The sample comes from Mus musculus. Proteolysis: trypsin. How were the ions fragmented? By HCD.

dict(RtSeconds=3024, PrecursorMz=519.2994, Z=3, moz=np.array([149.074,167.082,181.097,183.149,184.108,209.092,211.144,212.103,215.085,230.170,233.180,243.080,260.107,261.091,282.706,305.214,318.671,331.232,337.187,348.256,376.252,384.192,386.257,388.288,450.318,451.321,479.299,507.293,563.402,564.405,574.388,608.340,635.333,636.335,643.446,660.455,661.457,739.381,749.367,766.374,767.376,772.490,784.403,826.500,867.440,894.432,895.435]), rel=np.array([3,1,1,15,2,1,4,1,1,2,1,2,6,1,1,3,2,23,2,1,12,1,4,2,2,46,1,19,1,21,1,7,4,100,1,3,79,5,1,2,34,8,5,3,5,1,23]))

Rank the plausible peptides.
[TMTpro]-AMEMQPLK[TMTpro]
Reliability: firm

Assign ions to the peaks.
183.149  internal-PL-CO
211.144  internal-PL
243.080  internal-ME-H2O
260.107  internal-MQ
261.091  internal-ME
282.706  y2(2+)
305.214  tag ion
331.232  y3(2+)
348.256  a1
376.252  b1
451.321  y1
479.299  a2
507.293  b2
564.405  y2
608.340  a3
636.335  b3
643.446  y3-H2O
661.457  y3
739.381  a4
749.367  b4-H2O
767.376  b4
772.490  y4-NH3
867.440  a5
895.435  b5

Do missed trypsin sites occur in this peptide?
No missed cleavages.

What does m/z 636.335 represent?
m/z 636.335 = b3; the first 3 residues (AME), charge 1+.